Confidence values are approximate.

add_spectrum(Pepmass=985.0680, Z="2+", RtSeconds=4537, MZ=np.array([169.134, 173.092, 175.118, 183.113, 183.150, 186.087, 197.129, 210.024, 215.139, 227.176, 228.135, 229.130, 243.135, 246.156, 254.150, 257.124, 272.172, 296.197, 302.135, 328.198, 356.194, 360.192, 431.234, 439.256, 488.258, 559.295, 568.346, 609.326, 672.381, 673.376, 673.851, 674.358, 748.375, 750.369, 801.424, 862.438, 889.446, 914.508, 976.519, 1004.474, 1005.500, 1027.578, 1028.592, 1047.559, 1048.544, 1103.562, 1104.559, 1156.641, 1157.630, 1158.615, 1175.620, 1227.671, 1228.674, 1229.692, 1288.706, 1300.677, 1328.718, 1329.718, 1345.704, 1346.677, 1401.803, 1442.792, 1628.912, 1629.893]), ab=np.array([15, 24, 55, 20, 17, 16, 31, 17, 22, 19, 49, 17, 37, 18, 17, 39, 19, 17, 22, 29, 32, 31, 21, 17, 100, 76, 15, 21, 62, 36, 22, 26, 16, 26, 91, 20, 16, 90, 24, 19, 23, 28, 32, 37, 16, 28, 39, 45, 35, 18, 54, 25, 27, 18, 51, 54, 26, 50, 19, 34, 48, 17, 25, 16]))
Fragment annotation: 175.118 y1+, 272.172 y2+, 750.369 y5+, 976.519 y7+, 1047.559 y8+, 1175.620 y9+, 1288.706 y10+, 1401.803 y11+, 1628.912 y14+, 228.135 b2+, 568.346 b6+
Likeliest peptide: LNLGGLLLQALLEYWPR - high, 99%
Modified residues: none; Elemental formula: C94H149N23O23; Monoisotopic mass: 1968.1197 Da; Precursor mass error: +0.9 ppm; Bonds covered: 10 of 16; Protein match: WD repeat-containing protein 48 (WDR48, Q8TAF3); Residues whose order the peaks leave open: L1-N2, G4-L6, E13-W15

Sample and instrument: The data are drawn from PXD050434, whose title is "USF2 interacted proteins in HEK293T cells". Sample organism: Homo sapiens. The sample: strain: HEK293T; material: cells; genotype: overexpression of GFP-USF2; treatment: GFP-Trap pull-down (bait GFP-USF2); extract: GFP-Trap eluate. Peptides were produced with trypsin as the protease. Instrument and fragmentation method: Orbitrap Exploris 240, HCD.